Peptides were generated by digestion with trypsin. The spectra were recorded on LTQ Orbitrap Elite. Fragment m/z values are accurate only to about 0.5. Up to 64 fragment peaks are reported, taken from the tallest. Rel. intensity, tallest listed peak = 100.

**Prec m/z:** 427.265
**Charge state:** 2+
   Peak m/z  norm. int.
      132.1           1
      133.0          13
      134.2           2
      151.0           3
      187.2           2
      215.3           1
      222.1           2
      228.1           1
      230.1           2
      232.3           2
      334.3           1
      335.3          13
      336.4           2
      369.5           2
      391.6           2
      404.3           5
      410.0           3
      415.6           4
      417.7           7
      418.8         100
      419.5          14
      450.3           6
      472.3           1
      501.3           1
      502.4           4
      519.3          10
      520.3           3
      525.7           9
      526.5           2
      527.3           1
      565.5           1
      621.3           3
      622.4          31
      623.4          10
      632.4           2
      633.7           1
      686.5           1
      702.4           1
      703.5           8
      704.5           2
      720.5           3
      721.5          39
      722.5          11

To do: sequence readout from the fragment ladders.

The precursor ion (m/z 427.265, charge 2+) has a neutral mass of 852.515 Da.

y series, C-terminal residue first, counted from water plus a proton (19.018):
y 151.0: +132.0 = a stretch of undetermined residues
y 335.3: +184.3 = a gap consistent with A + L/I, or P + S
y 450.3: +115.0 = D
y 622.4: +172.1 = a gap consistent with A + T, or D + G
y 721.5: +99.1 = V
Between the last y ion and the whole peptide (MH+): 132.0 = a stretch of undetermined residues

The b ions, taken from the N-terminus, build up from a proton (1.007):
b 404.3: +403.3 = a stretch of undetermined residues
b 519.3: +115.0 = D
b 632.4: +113.1 = L/I
b 703.5: +71.1 = A
Spacing between the final b ion and MH+ minus water: 132.0 = a stretch of undetermined residues

Putting the steps together: (132.0 Da)V(172.1 Da)DLA(132.0 Da). This is not a full sequence. I and L are not distinguished.

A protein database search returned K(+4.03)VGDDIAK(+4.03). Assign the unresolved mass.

132.0: K(+4.03), 132.120 by calculation
172.1: GD, 172.048 by calculation
132.0: K(+4.03), 132.120 by calculation
Whole peptide: calculated 852.516 Da, measured 852.515.

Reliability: secure, 99%
Interpreted peaks: 151.0 = y1 | 335.3 = y3 | 450.3 = y4 | 622.4 = y6 | 721.5 = y7 | 404.3 = b4 | 519.3 = b5 | 632.4 = b6 | 703.5 = b7 | 133.0 = y1-H2O | 502.4 = b5-NH3 | 418.8 = p-H2O++ | 520.3 = b5 isotope | 623.4 = y6 isotope | 722.5 = y7 isotope